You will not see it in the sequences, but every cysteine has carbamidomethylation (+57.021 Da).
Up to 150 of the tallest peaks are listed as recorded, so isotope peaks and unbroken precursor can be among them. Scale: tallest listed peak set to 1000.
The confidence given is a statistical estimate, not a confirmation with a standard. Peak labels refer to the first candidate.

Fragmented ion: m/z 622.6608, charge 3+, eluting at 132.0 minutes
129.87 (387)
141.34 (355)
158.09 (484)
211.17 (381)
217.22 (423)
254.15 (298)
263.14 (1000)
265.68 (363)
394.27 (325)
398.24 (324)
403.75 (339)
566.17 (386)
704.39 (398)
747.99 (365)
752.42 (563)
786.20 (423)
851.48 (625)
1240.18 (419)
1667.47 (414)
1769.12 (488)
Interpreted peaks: 752.42: y6 | 851.48: y7 | 398.24: b4 | 158.09: a2
Candidate: NALVNCTELVTYDLIK
Confidence: 60%
Next best: none

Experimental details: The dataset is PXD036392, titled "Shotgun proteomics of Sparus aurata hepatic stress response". Source species: Sparus aurata. Sample details: material: liver; trial: net handling; time: 45 days. The protease used was trypsin. Instrument: Q Exactive.